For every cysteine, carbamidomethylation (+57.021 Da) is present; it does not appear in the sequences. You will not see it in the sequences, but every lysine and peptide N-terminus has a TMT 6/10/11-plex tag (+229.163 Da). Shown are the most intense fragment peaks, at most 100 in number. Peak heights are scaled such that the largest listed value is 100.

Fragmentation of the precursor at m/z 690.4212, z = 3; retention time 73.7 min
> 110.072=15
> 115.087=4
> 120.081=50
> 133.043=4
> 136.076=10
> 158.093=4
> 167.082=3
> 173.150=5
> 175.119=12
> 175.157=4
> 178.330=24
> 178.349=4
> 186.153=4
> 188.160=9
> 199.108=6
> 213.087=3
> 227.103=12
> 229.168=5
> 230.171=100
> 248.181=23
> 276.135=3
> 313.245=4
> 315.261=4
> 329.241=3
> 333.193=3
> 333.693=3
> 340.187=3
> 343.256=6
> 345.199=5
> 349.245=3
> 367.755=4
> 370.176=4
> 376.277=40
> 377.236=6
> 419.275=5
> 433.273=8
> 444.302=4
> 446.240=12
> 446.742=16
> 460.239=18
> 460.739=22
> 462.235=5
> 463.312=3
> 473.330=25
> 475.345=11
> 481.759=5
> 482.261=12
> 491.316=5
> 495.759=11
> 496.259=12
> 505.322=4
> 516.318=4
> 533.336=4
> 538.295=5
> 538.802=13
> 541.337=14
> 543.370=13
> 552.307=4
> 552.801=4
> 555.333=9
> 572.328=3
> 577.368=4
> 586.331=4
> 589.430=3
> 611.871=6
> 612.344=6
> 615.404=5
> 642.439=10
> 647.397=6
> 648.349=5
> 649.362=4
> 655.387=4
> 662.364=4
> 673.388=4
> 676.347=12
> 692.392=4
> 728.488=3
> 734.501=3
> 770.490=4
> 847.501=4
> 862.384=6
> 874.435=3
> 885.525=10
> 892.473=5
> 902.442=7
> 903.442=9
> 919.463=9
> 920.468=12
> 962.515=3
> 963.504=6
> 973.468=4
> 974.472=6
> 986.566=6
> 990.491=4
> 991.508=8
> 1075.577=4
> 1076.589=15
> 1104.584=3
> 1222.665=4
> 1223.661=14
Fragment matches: y1 +K 376.277; y2 +P 473.330; y4 +SS 647.397; y6 +SI 847.501; b1 +F 377.236; b2 +K 734.501; b2++ 367.755; b3++ +M 433.273; b5++ +PF 555.333; b6++ +L 611.871; b7++ +S 655.387; a1 349.245; immonium F 120.081; intact tag 230.171
First choice: FKMPFLSISSPK
Match probability: 99%
Modified residues: only the fixed ones
Formula: C90[13C]12H164N17[15N]3O22S
Error: +2.6 ppm
Share of listed intensity explained: 31%
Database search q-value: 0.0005
Taxon: Homo sapiens

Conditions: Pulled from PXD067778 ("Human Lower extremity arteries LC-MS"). The material is from Homo sapiens. Sample details: material: lower extremity artery. For digestion, trypsin was used. Spectra were acquired by HCD fragmentation; the instrument was TripleTOF 5600.